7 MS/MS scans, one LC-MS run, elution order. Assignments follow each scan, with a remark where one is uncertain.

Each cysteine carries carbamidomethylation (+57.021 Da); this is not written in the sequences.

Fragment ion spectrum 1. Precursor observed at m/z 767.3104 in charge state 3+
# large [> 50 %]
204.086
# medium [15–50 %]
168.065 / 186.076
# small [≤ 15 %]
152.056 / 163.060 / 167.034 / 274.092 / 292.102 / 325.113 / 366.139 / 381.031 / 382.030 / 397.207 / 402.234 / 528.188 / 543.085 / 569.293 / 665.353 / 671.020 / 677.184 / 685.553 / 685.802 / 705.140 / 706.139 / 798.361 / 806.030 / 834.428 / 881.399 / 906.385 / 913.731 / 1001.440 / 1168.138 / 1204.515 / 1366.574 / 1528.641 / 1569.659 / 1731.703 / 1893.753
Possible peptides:
1) NDTASYK with an N-glycan of about 1502 Da, composition not settled	90%
Measured neutral mass: 2298.909 Da
Peak labels: 168.065 [HexNAc-2H2O oxonium], 186.076 [HexNAc-H2O oxonium], 204.086 [HexNAc oxonium], 366.139 [HexHexNAc oxonium], 397.207 [y3], 528.188 [Hex2HexNAc oxonium], 569.293 [y5], 798.361 [Y0], 1001.440 [Y1], 1204.515 [Y2], 1366.574 [Y3], 1528.641 [Y4]

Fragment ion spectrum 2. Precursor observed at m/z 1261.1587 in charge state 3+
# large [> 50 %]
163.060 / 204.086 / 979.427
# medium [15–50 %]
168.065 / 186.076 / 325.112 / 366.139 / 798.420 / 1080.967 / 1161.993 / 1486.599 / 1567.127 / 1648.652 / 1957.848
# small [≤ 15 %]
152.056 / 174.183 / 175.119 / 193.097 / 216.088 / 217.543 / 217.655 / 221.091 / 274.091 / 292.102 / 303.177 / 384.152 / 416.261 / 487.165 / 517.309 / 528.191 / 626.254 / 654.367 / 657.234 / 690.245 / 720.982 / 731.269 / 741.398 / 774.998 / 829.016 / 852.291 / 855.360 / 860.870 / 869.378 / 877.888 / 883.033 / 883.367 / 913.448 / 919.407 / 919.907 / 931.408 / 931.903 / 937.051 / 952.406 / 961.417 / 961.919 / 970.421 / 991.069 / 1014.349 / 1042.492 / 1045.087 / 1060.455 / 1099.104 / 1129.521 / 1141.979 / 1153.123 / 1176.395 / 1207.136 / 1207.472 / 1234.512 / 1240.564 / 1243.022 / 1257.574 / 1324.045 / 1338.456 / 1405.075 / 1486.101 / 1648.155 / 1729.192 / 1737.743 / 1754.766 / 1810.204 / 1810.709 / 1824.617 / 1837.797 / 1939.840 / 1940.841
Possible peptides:
1) GYYNQSEDGSHTLQR, glycosylated (about 2027 Da of glycan, composition uncertain)	90%
Measured neutral mass: 3780.454 Da
Peak labels: 168.065 [HexNAc-2H2O oxonium], 175.119 [y1], 186.076 [HexNAc-H2O oxonium], 193.097 [a2], 204.086 [HexNAc oxonium], 221.091 [b2], 303.177 [y2], 366.139 [HexHexNAc oxonium], 384.152 [b3], 416.261 [y3], 517.309 [y4], 528.191 [Hex2HexNAc oxonium], 626.254 [b5], 654.367 [y5], 720.982 [Y2^3], 741.398 [y6], 774.998 [Y3^3], 798.420 [y7], 829.016 [Y4^3], 877.888 [Y0^2], 883.033 [Y5^3], 883.367 [Y5^3 isotope], 913.448 [y8], 979.427 [Y1^2], 1042.492 [y9], 1080.967 [Y2^2], 1129.521 [y10], 1161.993 [Y3^2], 1243.022 [Y4^2], 1257.574 [y11], 1324.045 [Y5^2], 1754.766 [Y0], 1957.848 [Y1]

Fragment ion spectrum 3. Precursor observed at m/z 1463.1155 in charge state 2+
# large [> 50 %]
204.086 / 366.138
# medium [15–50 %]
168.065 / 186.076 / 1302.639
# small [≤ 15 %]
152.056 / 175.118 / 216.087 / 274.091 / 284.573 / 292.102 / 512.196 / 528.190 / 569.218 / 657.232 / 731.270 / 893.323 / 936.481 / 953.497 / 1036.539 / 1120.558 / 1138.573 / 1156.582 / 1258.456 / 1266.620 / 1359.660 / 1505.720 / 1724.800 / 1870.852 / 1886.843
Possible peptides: no reliable match
Measured neutral mass: 2924.216 Da

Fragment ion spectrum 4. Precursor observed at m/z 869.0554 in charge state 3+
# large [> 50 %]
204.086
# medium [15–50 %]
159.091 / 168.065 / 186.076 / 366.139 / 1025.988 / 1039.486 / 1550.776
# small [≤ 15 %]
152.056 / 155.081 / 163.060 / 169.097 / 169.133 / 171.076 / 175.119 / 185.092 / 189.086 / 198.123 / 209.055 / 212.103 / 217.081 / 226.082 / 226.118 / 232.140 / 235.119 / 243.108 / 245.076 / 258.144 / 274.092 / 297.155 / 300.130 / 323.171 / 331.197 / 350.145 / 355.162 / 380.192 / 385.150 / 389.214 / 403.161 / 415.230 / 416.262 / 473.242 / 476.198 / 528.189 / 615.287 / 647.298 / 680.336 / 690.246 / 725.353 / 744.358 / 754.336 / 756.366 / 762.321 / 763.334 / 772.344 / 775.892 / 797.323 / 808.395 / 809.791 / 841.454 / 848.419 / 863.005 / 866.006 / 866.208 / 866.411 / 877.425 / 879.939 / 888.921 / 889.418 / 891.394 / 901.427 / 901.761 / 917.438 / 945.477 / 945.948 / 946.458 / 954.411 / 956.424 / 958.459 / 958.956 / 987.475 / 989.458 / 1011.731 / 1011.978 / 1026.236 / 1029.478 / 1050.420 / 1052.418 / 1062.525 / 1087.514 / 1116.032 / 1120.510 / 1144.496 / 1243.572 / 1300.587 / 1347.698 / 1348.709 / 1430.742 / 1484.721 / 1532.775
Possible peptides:
1) ALGFENATQALGR with an N-glycan of about 1257 Da, composition not settled	90%
Measured neutral mass: 2604.144 Da
Peak labels: 168.065 [HexNAc-2H2O oxonium], 175.119 [y1], 186.076 [HexNAc-H2O oxonium], 204.086 [HexNAc oxonium], 232.140 [y2], 366.139 [HexHexNAc oxonium], 389.214 [b4], 416.262 [y4], 528.189 [Hex2HexNAc oxonium], 615.287 [b6-NH3], 775.892 [Y1^2], 877.425 [Y2^2], 958.459 [Y3^2], 958.956 [Y3^2 isotope], 1039.486 [Y4^2], 1120.510 [Y5^2], 1347.698 [Y0], 1348.709 [Y0 isotope], 1550.776 [Y1]

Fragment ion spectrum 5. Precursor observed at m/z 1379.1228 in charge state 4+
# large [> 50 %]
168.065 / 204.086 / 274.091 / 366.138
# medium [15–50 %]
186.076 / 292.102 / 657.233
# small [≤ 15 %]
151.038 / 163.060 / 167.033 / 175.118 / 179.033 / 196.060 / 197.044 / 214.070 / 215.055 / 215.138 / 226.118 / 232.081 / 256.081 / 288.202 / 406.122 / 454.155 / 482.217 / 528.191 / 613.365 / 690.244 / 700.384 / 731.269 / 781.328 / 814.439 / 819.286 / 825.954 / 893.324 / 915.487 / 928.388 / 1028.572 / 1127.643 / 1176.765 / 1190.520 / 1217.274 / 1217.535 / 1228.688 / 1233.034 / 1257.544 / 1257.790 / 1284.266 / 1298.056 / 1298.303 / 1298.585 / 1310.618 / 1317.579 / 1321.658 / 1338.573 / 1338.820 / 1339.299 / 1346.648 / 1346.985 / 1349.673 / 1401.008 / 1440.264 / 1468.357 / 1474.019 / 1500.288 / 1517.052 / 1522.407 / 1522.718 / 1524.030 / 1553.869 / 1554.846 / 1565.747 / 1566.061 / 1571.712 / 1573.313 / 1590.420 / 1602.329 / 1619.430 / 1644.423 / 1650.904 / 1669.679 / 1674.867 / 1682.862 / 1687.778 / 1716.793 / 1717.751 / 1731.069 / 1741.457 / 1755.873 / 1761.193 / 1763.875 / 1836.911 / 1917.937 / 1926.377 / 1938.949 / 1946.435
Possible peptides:
1) RSN(HexNAc5Hex6Fuc1NeuAc2)YTPITNVPPEVTVLTNSPVELR via the M+1 peak	90%
Mods: an N-glycan of composition HexNAc5Hex6Fuc1NeuAc2 on N3
Measured neutral mass: 5512.462 Da (M+1 peak)
Residues the ladder does not order: R1-V10, P11-V14, N19-S20, P21-E23
Peak labels: 168.065 [HexNAc-2H2O oxonium], 175.118 [y1], 186.076 [HexNAc-H2O oxonium], 204.086 [HexNAc oxonium], 215.138 [internal IT], 274.091 [NeuAc-H2O oxonium], 288.202 [y2], 292.102 [NeuAc oxonium], 366.138 [HexHexNAc oxonium], 528.191 [Hex2HexNAc oxonium], 613.365 [y5], 657.233 [HexHexNAcNeuAc oxonium], 814.439 [y7], 825.954 [y15^2], 915.487 [y8], 1028.572 [y9], 1127.643 [y10], 1228.688 [y11], 1500.288 [Y1^2], 1573.313 [Y1+Fuc^2], 1650.904 [y15], 1674.867 [Y2+Fuc^2], 1682.862 [Y3^2], 1763.875 [Y4^2]

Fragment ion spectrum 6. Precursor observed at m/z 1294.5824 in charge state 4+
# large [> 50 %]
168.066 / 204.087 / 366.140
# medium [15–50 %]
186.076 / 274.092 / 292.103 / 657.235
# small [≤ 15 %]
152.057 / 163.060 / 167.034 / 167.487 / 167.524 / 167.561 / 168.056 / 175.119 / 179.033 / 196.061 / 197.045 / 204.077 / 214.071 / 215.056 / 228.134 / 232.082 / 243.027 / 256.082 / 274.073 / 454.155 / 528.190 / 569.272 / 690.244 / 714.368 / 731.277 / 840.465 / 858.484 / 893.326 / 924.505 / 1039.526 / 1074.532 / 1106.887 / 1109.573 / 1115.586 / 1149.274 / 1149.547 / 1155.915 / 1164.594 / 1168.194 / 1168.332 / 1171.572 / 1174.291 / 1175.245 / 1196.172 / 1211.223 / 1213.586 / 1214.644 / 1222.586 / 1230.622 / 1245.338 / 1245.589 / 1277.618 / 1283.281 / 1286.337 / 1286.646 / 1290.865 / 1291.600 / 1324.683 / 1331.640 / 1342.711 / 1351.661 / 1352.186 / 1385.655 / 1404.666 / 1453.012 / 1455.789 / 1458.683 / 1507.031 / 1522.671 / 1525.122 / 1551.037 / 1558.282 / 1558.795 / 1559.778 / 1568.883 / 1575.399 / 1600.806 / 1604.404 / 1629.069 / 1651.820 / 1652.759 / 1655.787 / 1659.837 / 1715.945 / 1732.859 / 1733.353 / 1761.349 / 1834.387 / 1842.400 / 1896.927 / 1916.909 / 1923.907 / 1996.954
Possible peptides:
1) LN(HexNAc4Hex5Fuc1NeuAc1)WTAADQAYEHFIIQVQEANKVEAAR	90%
Mods: an N-glycan of composition HexNAc4Hex5Fuc1NeuAc1 on N2
Measured neutral mass: 5174.300 Da
Residues the ladder does not order: L1-N2, T4-H12, Q18-E19, A20-A26
Peak labels: 168.066 [HexNAc-2H2O oxonium], 175.119 [y1], 186.076 [HexNAc-H2O oxonium], 204.087 [HexNAc oxonium], 228.134 [b2], 274.092 [NeuAc-H2O oxonium], 292.103 [NeuAc oxonium], 366.140 [HexHexNAc oxonium], 528.190 [Hex2HexNAc oxonium], 569.272 [b5-NH3], 657.235 [HexHexNAcNeuAc oxonium], 840.465 [y8-H2O], 858.484 [y8], 1106.887 [Y1^3], 1115.586 [y10], 1213.586 [b21-NH3^2], 1214.644 [y11], 1277.618 [b22-NH3^2], 1324.683 [y12-H2O], 1342.711 [y12], 1351.661 [y24^2], 1455.789 [y13], 1558.282 [Y0^2], 1558.795 [Y0^2 isotope], 1568.883 [y14], 1659.837 [Y1^2], 1715.945 [y15], 1732.859 [Y1+Fuc^2], 1733.353 [Y1+Fuc^2 isotope], 1761.349 [Y2^2], 1834.387 [Y2+Fuc^2], 1842.400 [Y3^2]

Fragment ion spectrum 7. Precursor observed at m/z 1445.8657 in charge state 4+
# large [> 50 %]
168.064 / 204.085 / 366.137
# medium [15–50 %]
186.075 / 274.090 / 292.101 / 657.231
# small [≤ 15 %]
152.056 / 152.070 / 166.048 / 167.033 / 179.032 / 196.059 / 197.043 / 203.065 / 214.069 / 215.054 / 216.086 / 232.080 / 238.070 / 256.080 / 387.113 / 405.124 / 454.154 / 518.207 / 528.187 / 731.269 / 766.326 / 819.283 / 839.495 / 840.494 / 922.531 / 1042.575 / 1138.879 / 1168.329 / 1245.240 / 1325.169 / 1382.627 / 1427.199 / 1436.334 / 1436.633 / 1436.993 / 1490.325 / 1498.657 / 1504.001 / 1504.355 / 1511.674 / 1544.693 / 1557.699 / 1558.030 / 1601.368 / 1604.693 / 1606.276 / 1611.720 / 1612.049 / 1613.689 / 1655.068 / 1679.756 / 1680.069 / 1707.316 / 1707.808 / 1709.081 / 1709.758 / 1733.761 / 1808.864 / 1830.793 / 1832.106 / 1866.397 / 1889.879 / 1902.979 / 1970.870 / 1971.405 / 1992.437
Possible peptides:
1) SDSDIFTPYGWLEPWSGQPAHPPLN(HexNAc5Hex6NeuAc2)LSAK	90%
Mods: an N-glycan of composition HexNAc5Hex6NeuAc2 on N25
Measured neutral mass: 5779.434 Da
Residues the ladder does not order: S1-D2, S3-D4, F6-T7, P8-L12, P14-H21, P22-K29
Peak labels: 168.064 [HexNAc-2H2O oxonium], 186.075 [HexNAc-H2O oxonium], 203.065 [b2], 204.085 [HexNAc oxonium], 274.090 [NeuAc-H2O oxonium], 292.101 [NeuAc oxonium], 366.137 [HexHexNAc oxonium], 387.113 [b4-H2O], 405.124 [b4], 518.207 [b5], 528.187 [Hex2HexNAc oxonium], 657.231 [HexHexNAcNeuAc oxonium], 766.326 [b7], 839.495 [y8], 840.494 [y8 isotope], 1382.627 [b12], 1511.674 [b13], 1707.316 [Y1^2], 1707.808 [Y1^2 isotope], 1808.864 [Y2^2], 1889.879 [Y3^2]

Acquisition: Tissue samples come in paired C and N pieces from nine donors (G2–G10), possibly cancer and adjacent normal tissue. Plasma and RB samples were processed in triplicate with additional pretreatment variants (SMSC, RPR). Digestion protease: trypsin. Dissociation method: HCD.